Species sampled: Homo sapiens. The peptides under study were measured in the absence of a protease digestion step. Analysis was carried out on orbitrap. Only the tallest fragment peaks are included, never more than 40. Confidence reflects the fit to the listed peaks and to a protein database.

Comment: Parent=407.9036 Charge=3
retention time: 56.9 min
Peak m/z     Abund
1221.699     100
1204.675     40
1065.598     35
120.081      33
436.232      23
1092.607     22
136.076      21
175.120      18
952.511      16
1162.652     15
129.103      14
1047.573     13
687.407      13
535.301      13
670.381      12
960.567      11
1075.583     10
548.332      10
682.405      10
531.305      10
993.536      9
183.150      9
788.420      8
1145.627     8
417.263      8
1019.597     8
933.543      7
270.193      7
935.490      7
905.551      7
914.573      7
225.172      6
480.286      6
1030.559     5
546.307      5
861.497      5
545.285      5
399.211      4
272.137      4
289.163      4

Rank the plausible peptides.
RIFNRVFNR (firm)

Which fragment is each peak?
175.12 [y1] | 289.16 [y2] | 436.23 [y3] | 535.30 [y4] | 952.51 [y7] | 1065.60 [y8] | 270.19 [b2] | 417.26 [b3] | 531.31 [b4] | 687.41 [b5] | 933.54 [b7] | 272.14 [y2-NH3] | 788.42 [y6-NH3] | 935.49 [y7-NH3] | 670.38 [b5-NH3] | 1030.56 [b8-NH3] | 905.55 [a7] | 1221.70 [precursor] | 120.08 [imm(F)]

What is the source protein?
Tubulin polyglutamylase TTLL7 (TTLL7, Q6ZT98), residues 765 to 773.